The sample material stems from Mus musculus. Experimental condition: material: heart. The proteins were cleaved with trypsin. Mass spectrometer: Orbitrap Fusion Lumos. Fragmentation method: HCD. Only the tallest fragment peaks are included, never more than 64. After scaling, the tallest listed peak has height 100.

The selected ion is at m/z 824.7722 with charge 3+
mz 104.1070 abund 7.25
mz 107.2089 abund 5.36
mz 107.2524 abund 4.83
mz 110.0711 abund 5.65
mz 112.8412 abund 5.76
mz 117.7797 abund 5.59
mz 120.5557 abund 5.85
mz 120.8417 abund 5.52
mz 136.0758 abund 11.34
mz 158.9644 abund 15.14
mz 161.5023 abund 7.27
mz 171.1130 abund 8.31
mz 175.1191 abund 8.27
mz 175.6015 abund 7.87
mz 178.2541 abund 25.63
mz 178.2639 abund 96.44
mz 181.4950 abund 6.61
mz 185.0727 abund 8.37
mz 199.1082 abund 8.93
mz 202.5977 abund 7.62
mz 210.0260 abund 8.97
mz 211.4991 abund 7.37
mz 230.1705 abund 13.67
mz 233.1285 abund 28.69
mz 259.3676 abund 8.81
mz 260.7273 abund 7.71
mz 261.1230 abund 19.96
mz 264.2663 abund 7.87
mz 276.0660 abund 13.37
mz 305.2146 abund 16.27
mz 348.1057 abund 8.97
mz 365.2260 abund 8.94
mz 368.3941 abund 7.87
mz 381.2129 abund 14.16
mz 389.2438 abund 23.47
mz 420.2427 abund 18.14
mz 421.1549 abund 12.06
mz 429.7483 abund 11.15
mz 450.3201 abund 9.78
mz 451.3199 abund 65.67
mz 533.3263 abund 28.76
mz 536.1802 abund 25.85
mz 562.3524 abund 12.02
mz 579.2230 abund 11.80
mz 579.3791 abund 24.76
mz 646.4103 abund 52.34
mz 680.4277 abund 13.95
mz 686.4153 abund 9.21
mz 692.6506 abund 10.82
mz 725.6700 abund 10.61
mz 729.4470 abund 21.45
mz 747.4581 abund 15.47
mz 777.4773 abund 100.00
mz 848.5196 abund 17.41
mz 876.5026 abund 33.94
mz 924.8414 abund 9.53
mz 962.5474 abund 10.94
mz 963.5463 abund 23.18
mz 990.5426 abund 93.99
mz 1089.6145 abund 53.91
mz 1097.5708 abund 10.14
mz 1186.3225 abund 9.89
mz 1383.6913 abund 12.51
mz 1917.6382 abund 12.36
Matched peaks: Y immonium (136.0758), internal-PT-CO (171.1130), internal-PT (199.1082), internal-PY-CO (233.1285), internal-PY (261.1230), internal-C[+57.0215]D (276.0660), whole tag (305.2146), y4²⁺ (389.2438), b1 (420.2427), internal-PYC[+57.0215] (421.1549), y1 (451.3199), b2 (533.3263), internal-PYC[+57.0215]D (536.1802), y2-NH3 (562.3524), y2 (579.3791), b3 (646.4103), y3 (680.4277), b4-H2O (729.4470), b4 (747.4581), y4 (777.4773), y5 (848.5196), b5 (876.5026), a6 (962.5474), y6 (963.5463), b6 (990.5426), b7 (1089.6145), y9 (1383.6913)
Best hit: [+304.2071]-DLLTENVPYC[+57.0215]DAPTQK[+304.2071]
Confidence in the match: 0.99
Alternatives: -
PTMs: a TMTpro tag on the N-terminus, carbamidomethylation on C10 and a TMTpro tag on K16
Mass error: +3.4 ppm
Bond coverage: 13 of 15
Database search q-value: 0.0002
From protein: Complex III assembly factor LYRM7 (Lyrm7, Q9DA03)
Residues: 88-103
Organism: Mus musculus
Neutral mass: 2471.295 Da